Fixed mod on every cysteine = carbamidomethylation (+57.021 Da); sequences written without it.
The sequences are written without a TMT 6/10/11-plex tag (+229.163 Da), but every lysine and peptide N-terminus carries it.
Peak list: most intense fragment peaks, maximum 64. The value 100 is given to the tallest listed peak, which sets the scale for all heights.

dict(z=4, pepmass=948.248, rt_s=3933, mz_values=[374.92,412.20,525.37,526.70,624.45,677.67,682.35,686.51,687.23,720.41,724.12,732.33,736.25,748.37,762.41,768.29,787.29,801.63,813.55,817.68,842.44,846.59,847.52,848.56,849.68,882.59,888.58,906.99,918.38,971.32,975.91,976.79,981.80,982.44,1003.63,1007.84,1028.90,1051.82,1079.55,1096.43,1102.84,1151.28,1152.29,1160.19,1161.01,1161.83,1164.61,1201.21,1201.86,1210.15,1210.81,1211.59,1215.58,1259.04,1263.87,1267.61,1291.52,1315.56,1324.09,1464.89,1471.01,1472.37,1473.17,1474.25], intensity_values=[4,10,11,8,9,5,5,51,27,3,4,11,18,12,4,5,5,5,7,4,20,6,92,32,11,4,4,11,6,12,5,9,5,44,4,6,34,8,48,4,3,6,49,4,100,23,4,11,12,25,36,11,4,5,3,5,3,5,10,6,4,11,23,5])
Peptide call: MGMQAVPSLNLVYTDEEGYVTAEEAKEK
Reliability: 0.99
Modifications: only the fixed ones | Explained intensity: 50% | Backbone bonds with an ion: 13 of 27 | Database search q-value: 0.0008 | Observed mass: 3788.963 Da | Order taken from the database: M1-A5, P7-L9, N10-L11, Y13-T14, T21-A25, K26-K28
Peak labels: 682.35 y8++, 686.51 b11++ or y14+++, 732.33 y9++, 736.25 b12++, 748.37 b5, 813.55 y10++, 842.44 y11++, 847.52 b6, 848.56 b6 M+1, 906.99 y12++, 971.32 y13++, 1028.90 y14++, 1161.01 y16++, 1164.61 b19++, 1201.21 y17-H2O++, 1210.15 y17++, 1324.09 y19++, 1464.89 b25++, 1472.37 y22++

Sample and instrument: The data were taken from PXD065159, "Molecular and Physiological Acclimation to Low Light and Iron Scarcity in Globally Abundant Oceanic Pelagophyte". organism=Pelagomonas calceolata. Recorded for this sample: strain: CCMP1756; material: cells; medium: Aquil synthetic seawater; mixed conditions: iron replete, deplete and resupply at high and low light, day and night, plus pooled reference; fraction: 9. The peptides come from proteins digested with trypsin. Precursors were fragmented using CID; instrument: LTQ Orbitrap Velos. Low-resolution MS/MS; allow 0.5 m/z on fragment masses.